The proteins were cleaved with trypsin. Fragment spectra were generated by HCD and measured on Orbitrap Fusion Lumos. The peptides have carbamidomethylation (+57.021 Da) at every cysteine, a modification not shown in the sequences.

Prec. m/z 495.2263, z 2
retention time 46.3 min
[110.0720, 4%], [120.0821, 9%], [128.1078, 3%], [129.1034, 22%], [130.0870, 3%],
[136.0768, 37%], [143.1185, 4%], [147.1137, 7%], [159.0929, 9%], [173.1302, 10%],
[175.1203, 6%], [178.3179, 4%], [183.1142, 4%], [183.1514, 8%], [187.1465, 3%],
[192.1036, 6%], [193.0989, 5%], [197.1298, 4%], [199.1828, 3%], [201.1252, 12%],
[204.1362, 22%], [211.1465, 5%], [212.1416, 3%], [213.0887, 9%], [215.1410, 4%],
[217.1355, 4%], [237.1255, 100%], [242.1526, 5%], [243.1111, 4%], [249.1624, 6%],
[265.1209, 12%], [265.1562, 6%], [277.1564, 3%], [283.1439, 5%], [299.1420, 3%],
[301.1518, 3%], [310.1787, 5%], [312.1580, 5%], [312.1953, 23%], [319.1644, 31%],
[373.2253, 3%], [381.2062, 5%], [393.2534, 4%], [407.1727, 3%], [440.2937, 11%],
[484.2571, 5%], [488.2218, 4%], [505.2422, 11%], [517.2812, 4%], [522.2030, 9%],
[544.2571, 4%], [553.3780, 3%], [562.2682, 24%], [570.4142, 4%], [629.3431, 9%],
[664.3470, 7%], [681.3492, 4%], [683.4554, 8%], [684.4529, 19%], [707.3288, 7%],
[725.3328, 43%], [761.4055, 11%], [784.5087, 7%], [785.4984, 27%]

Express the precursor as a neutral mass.
It is 988.438 Da, since (m/z − 1.00728) × 2 gives that value.

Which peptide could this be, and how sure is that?
TYYGWN[Deamidated]GK, very high

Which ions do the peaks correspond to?
129.1034 [y1-18] | 130.0870 [y1-17] | 136.0768 [Y immonium] | 147.1137 [y1] | 159.0929 [W immonium] | 204.1362 [y2] | 237.1255 [a2] | 265.1209 [b2] | 301.1518 [y3-18] | 319.1644 [y3] | 407.1727 [int. YGW] | 488.2218 [y4-17] | 505.2422 [y4] | 522.2030 [int. YGWN[Deamidated]] | 562.2682 [y5] | 725.3328 [y6]

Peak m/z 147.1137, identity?
The m/z 147.1137 peak is y1, meaning the last residue (K), charge 1+.

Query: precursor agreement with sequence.
The theoretical m/z is 495.2218, which gives an error of +9.1 ppm.

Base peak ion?
mz=237.1255; ion=a2; description=the first 2 residues (TY), charge 1+, minus CO